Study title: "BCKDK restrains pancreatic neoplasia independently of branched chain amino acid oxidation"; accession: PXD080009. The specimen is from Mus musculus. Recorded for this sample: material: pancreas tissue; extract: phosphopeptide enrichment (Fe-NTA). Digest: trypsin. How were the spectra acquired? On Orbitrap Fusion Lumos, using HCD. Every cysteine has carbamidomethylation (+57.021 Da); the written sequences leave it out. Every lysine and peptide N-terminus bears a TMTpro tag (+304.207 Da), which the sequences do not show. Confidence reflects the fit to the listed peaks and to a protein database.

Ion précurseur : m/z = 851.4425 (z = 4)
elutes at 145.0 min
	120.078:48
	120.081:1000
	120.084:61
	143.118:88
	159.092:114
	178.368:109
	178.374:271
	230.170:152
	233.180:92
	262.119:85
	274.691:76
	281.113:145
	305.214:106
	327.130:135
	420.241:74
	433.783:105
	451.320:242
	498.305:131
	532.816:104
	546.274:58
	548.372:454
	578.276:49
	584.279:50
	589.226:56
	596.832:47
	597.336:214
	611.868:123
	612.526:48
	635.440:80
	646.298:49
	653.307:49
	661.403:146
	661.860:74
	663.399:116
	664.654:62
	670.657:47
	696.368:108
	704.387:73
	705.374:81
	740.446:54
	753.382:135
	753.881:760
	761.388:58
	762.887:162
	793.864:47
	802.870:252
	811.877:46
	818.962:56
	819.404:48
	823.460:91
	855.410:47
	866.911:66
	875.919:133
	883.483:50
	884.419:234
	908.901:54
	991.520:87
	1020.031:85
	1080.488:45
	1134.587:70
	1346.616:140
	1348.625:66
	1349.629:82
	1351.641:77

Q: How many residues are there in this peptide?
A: Its length is 21 residues.

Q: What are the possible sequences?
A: DQLKEVWEETDGLDPNDFDPK
Chance of being right: 99%
Also possible: none found

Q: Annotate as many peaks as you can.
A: 120.081: imm(F); 159.092: imm(W); 274.691: y2²⁺; 305.214: cleaved tag; 327.130: DPN internal; 420.241: b1; 451.320: y1; 548.372: y2; 589.226: PNDFD internal; 611.868: b5²⁺; 661.403: b6²⁺; 663.399: y3; 818.962: b8²⁺; 819.404: y12²⁺; 883.483: b9²⁺; 991.520: b11²⁺; 1020.031: b12²⁺

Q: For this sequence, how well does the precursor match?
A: Using the theoretical m/z of 851.4435, one obtains an error of -1.2 ppm.

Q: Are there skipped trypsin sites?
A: The peptide has 1, after K4.

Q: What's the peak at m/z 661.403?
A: m/z 661.403, ion b6²⁺, the first 6 residues (DQLKEV), charge 2+.